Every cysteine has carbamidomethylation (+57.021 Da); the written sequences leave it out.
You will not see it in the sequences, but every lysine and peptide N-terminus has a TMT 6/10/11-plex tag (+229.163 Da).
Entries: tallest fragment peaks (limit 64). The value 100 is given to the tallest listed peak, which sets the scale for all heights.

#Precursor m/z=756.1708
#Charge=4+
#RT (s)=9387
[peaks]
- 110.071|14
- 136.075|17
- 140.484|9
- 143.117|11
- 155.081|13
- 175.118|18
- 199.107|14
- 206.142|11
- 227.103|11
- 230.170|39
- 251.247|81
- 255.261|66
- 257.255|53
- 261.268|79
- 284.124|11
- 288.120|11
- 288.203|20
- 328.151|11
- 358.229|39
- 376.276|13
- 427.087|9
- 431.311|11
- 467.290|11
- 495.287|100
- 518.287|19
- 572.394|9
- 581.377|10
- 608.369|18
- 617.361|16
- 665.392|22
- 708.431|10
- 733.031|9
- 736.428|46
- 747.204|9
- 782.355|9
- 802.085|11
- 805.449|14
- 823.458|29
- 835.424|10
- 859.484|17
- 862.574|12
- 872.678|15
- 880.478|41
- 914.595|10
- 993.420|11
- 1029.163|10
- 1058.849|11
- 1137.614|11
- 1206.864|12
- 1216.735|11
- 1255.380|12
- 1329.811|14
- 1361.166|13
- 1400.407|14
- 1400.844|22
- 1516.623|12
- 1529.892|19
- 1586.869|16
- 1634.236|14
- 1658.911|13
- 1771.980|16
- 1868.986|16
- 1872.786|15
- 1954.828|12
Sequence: QHLGASGPETADVEALKLEVTELR
How sure: high, 99%
Mods: only the fixed ones | Monoisotopic mass: 3020.6548 Da | Precursor error: -0.2 ppm | Explained intensity: 45% | Backbone bonds with an ion: 16 of 23 | Organism: Mytilus galloprovincialis | Residues the ladder does not order: P8-V13, L18-E19, T21-E22
Peaks accounted for:
mz,ion
495.29,b2
736.43,b5
880.48,b7
358.23,b1
230.17,cleaved tag
823.46,b6
1400.84,y10
665.39,b4
288.20,y2
1529.89,y11
518.29,y4
608.37,b3
175.12,y1
859.48,y7
617.36,y5
110.07,imm. H
1329.81,y9
805.45,y21+++
1216.74,y8
284.12,internal GPE
328.15,internal PET
288.12,internal TAD
467.29,a2
708.43,a5

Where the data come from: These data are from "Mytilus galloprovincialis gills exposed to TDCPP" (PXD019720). The sample originates from Mytilus galloprovincialis. The protein sample was treated with trypsin for digestion. MS/MS acquired on LTQ Orbitrap Elite.